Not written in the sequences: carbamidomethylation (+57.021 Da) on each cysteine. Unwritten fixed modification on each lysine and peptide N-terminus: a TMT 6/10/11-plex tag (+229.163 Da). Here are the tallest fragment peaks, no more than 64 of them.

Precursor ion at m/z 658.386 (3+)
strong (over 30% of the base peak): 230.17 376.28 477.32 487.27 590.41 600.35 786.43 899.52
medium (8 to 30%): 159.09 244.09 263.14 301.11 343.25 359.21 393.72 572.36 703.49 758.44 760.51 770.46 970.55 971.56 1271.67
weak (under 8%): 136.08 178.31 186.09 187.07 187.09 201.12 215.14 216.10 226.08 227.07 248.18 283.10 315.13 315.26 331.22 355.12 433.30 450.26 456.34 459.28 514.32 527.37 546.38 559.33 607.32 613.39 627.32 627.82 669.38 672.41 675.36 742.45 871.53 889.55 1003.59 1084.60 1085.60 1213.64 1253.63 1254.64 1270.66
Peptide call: EQLWLANEGLITK, 0.99
Calculated mass: 1972.1399 Da
Bonds covered: 12 of 12
Protein's organism: Mus musculus
Order not fixed by the main ion series: none
Fragment annotation: 477.32 (y2) | 600.35 (b3) | 786.43 (b4) | 590.41 (y3) | 376.28 (y1) | 899.52 (b5) | 487.27 (b2) | 230.17 (whole tag) | 971.56 (b6 iso1) | 760.51 (y5) | 159.09 (Imm-W) | 970.55 (b6) | 244.09 (internal-NE) | 758.44 (a4) | 572.36 (a3) | 1271.67 (b9 iso1) | 359.21 (b1) | 301.11 (internal-NEG) | 703.49 (y4) | 186.09 (internal-AN) | 1270.66 (b9) | 226.08 (internal-NE-H2O) | 215.14 (internal-IT) | 1085.60 (b7 iso1) | 216.10 (internal-NE-CO) | 1084.60 (b7) | 889.55 (y6) | 315.13 (internal-ANE) | 331.22 (a1) | 1003.59 (y7) | 1253.63 (b9-NH3) | 871.53 (a5) | 283.10 (internal-NEG-H2O) | 1213.64 (b8) | 187.07 (internal-EG) | 459.28 (a2)

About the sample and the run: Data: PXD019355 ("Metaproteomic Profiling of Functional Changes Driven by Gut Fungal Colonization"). The biological source of the sample is Mus musculus. Sample conditions: material: jejunal tissue. Proteolytic enzyme: trypsin. Acquisition: HCD on Orbitrap Fusion Lumos.